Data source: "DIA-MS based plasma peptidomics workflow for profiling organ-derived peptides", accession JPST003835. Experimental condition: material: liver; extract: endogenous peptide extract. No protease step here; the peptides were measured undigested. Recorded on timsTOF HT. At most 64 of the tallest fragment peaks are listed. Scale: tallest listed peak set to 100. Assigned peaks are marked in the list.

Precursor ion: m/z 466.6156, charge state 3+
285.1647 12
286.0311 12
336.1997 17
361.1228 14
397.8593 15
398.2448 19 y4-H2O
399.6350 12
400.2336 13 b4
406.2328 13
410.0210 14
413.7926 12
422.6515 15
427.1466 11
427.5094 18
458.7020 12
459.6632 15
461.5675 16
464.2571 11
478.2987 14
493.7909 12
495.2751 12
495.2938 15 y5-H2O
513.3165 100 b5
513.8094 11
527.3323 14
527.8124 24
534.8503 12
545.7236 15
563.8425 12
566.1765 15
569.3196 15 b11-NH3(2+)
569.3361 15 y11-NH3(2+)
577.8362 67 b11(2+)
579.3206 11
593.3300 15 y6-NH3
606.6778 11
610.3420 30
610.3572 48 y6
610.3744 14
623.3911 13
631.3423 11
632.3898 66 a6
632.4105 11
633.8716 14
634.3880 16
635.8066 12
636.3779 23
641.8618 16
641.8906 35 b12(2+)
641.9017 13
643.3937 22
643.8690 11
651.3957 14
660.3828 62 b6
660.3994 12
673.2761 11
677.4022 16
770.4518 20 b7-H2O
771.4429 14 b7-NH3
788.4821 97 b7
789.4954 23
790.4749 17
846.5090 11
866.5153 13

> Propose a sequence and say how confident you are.
RSVGLFKPPATKP
Estimated probability: 99%

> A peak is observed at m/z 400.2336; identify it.
The peak at m/z 400.2336 is b4: the first 4 residues (RSVG), charge 1+.

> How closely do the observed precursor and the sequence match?
Referenced to the computed m/z of 466.6136, the error is +4.2 ppm.